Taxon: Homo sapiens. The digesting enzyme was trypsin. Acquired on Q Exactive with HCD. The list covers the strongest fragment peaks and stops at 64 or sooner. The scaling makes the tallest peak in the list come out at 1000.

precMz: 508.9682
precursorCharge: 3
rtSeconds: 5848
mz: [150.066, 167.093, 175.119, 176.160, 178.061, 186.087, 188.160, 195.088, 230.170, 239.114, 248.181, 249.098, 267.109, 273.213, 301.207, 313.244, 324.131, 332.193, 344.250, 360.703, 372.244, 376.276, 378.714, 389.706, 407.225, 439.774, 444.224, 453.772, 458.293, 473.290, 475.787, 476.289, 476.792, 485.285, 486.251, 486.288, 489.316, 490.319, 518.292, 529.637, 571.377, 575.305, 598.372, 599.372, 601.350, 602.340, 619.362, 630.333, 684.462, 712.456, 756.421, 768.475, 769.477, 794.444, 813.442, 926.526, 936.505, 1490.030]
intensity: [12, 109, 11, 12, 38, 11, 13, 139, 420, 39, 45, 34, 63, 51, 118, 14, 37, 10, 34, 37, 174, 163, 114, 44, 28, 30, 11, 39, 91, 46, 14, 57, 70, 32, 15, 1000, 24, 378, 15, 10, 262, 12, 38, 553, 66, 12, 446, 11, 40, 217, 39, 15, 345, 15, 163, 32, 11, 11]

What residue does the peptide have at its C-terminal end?
The residue is lysine (K).

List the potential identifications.
[+229.1629]-AANILGHENK[+229.1629], probability 99%

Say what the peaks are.
int GH-CO at 167.093; int AN at 186.087; int GH at 195.088; cleaved tag at 230.170; int HE-CO at 239.114; int HE-H2O at 249.098; int HE at 267.109; a1 at 273.213; b1 at 301.207; int GHE at 324.131; a2 at 344.250; b2 at 372.244; y1 at 376.276; y4^2+ at 378.714; y5^2+ at 407.225; b7^2+ at 453.772; a3 at 458.293; y2-NH3 at 473.290; b3 at 486.288; y2 at 490.319; b8^2+ at 518.292; a4 at 571.377; b4 at 599.372; y3-H2O at 601.350; y3-NH3 at 602.340; y3 at 619.362; a5 at 684.462; b5 at 712.456; y4 at 756.421; b6 at 769.477; y5 at 813.442; y6 at 926.526

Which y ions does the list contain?
y1, y2, y3, y4, y5 and y6.

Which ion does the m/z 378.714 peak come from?
The identity of the m/z 378.714 peak is y4^2+: the last 4 residues (HENK), charge 2+.

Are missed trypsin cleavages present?
There are none.